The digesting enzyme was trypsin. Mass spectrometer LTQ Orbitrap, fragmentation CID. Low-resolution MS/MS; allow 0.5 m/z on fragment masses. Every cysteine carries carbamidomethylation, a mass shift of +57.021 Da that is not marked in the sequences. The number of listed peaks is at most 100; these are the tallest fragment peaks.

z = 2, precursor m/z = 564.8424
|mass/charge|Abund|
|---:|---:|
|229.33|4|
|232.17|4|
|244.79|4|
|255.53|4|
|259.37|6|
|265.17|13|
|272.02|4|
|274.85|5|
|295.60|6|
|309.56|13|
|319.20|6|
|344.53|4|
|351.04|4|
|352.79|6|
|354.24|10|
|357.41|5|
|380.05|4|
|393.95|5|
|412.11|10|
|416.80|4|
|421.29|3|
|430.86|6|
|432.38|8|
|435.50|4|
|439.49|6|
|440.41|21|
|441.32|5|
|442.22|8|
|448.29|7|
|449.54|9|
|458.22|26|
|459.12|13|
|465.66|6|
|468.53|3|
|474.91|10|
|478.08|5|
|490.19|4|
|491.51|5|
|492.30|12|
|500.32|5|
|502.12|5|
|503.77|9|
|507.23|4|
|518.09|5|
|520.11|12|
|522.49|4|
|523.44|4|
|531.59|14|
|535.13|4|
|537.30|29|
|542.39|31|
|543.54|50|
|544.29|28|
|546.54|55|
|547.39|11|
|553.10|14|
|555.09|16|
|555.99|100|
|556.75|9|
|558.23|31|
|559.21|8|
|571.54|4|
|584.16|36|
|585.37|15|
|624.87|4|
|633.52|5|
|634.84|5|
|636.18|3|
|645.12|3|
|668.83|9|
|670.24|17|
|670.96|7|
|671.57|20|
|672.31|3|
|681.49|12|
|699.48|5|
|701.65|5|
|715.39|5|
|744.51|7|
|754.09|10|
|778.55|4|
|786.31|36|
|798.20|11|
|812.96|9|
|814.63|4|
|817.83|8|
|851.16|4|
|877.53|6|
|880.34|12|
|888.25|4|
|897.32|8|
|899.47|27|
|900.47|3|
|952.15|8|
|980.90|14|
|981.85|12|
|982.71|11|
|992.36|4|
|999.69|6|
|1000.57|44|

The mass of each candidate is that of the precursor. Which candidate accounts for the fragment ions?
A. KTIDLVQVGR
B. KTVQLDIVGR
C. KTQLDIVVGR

A
Matches among the b and y ions: 16 for A, 10 for B and 11 for C.

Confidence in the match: near certain, 99%
Fragment ions: y2 at 232.17, b4 at 458.22, precursor-H2O²⁺ at 555.99, y5 at 558.23, y5 M+1 at 559.21, b6 at 670.24, y6 at 671.57, y7 at 786.31, b7 at 798.20, b8 at 897.32, y8 at 899.47, y8 M+1 at 900.47, y9 at 1000.57